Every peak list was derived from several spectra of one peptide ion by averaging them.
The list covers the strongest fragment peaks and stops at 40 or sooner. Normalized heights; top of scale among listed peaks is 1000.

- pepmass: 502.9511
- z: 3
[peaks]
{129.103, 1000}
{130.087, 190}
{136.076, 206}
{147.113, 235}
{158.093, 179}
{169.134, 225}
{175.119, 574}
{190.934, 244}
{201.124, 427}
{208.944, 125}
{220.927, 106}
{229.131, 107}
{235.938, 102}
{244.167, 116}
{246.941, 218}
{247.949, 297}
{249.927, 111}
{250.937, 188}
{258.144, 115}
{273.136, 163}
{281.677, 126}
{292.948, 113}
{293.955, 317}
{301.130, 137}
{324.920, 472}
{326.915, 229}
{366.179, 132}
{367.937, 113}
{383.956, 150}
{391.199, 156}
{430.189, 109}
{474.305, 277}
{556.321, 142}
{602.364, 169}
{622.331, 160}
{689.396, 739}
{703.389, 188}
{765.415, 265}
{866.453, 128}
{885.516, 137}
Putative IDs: {"DIHKQPVSQSLVR": 0.99}
Chemical formula: C65H111N21O20
Intensity explained: 30%
Fragment matches: 175.12 is y1, 474.31 is y4, 602.36 is y5, 689.40 is y6, 885.52 is y8, 366.18 is b3, 622.33 is b5, 158.09 is y1-NH3, 201.12 is a2

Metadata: The sample under study is from Escherichia coli. The peptide ions were fragmented by HCD.